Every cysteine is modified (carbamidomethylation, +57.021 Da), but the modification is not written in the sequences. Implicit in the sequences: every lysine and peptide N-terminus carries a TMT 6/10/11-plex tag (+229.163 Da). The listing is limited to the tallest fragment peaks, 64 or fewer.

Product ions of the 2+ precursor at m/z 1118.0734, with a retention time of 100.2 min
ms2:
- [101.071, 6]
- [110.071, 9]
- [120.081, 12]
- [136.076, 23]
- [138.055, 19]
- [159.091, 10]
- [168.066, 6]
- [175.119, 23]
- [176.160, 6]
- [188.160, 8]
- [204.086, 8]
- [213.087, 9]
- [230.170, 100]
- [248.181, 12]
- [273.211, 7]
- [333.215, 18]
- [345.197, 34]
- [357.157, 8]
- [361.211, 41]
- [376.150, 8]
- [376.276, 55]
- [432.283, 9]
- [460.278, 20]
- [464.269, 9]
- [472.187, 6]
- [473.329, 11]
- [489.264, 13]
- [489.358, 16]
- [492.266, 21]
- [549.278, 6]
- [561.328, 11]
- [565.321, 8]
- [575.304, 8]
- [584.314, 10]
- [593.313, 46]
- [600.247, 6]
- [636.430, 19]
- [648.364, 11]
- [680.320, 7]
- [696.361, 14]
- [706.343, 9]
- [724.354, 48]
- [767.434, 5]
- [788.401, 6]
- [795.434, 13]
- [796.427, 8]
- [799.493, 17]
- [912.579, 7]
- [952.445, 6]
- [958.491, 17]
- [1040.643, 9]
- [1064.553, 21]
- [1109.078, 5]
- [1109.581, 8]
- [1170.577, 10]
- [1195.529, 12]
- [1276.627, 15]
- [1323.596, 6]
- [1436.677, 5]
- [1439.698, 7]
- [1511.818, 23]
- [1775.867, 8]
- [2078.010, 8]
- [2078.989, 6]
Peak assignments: 376.276 y1, 489.358 y2, 636.430 y3, 799.493 y4, 912.579 y5, 1040.643 y6, 1511.818 y10, 345.197 b1, 492.266 b2, 593.313 b3, 724.354 b4, 952.445 b6, 1195.529 b8, 1323.596 b9, 1436.677 b10, 575.304 b3-H2O, 706.343 b4-H2O, 464.269 a2, 565.321 a3, 696.361 a4, 1109.078 precursor-H2O++, 1109.581 precursor-NH3++, 357.157 int(PMQ), 472.187 int(PMQD), 600.247 int(PMQDQ), 101.071 immonium Q, 120.081 immonium F, 136.076 immonium Y, 230.170 cleaved tag
Interpretation: DFTMPMQDQLYFIK
Confidence in the match: 90%
Lower-ranked matches: -
Mods: only the fixed ones
Formula: C98[13C]8H161N19[15N]2O27S2
Monoisotopic mass: 2234.1521 Da
Bond coverage: 11 of 13
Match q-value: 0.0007
Taxon: Bos taurus
Measured neutral mass: 2234.132 Da

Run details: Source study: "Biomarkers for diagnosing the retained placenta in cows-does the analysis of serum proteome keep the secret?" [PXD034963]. Sampled organism(s): Bos taurus. Peptides were generated by digestion with trypsin. The mass spectrometer was Q Exactive.